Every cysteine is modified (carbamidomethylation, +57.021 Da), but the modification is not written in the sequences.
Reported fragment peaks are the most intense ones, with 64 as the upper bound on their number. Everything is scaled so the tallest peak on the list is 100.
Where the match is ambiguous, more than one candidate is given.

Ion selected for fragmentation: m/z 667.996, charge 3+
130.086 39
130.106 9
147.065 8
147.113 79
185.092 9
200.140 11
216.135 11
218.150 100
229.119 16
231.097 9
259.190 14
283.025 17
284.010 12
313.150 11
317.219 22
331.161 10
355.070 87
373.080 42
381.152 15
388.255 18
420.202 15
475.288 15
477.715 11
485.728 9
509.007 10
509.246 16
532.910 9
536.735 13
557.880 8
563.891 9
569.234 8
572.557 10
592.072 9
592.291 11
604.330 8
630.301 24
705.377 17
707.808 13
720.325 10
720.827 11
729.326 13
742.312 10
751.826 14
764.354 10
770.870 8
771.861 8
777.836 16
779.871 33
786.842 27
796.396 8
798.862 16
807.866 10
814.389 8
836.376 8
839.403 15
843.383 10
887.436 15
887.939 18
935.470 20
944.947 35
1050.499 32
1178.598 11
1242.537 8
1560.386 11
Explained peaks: y1 (147.113); y2 (218.150); y3 (317.219); y4 (388.255); y5 (475.288); y6 (604.330); y7 (705.377); y9 (935.470); y10 (1050.499); y11 (1178.598); y15++ (779.871); y17++ (887.436); y18++ (944.947); y18+++ (630.301); b2 (229.119); b14++ (764.354); b15++ (807.866); b16++ (843.383); y1-NH3 (130.086); y2-H2O (200.140); y15-H2O++ (770.870); b15-H2O++ (798.862); internal-SK (216.135); internal-TE (231.097); internal-N[Deamidated]SK-H2O (313.150); internal-N[Deamidated]SK (331.161); internal-GEGH (381.152); y17++ isotope (887.939)
Assignment: IN[Deamidated]SKGEGHKDTETESAVAK
Conf.: confident, 99%
Other candidates: nothing close
Modified residues: deamidation on N2 | Elemental formula: C82H136N24O34 | Theoretical neutral mass: 2000.9651 Da | Precursor neutral mass: 2000.966 Da | Order not fixed by the main ion series: S3-K4, G5-H8, T11-E12

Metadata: Origin (species): Homo sapiens. Experimental condition: clinical group: histologically normal; time: fetal; material: heart; extract: SDS-PAGE gel protein fractionation; method: gel fractionation, LTQ Orbitrap Velos; fraction: 03. The proteins underwent trypsin digestion. These are HCD spectra.